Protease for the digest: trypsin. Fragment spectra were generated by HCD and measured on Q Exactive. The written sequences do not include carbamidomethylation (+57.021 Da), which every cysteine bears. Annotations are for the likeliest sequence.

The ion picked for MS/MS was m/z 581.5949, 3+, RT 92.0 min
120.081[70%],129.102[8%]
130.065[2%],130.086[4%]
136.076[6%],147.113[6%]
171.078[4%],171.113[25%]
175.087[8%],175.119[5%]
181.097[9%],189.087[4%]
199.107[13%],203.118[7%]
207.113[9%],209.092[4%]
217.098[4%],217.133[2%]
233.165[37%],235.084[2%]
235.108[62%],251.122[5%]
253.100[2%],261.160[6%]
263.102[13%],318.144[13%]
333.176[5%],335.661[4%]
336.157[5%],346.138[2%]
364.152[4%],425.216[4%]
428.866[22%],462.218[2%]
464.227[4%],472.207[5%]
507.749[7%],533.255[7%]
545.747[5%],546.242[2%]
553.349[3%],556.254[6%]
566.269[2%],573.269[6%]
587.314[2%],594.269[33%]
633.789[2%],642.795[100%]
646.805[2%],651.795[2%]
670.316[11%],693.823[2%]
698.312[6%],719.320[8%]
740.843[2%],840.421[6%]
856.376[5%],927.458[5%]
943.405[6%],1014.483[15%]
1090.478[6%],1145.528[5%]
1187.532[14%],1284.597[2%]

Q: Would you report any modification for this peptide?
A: No, there is none to report.

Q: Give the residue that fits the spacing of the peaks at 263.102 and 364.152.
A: Observed difference: 101.050. Matching residue: threonine (T). Residue mass: 101.048.

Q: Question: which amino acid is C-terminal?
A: It is lysine (K).

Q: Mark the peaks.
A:
147.11 → y1
333.18 → y3
462.22 → y4
533.26 → y5
670.32 → y6
335.66 → y6++
840.42 → y8
927.46 → y9
464.23 → y9++
1014.48 → y10
507.75 → y10++
1145.53 → y11
573.27 → y11++
646.81 → y12++
740.84 → y14++
263.10 → b2
364.15 → b3
129.10 → y1-H2O
130.09 → y1-NH3
346.14 → b3-H2O
235.11 → a2
336.16 → a3
120.08 → imm. F

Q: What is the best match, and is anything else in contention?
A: DFTSFMSSGIHAEGEK
Chance of being right: 0.99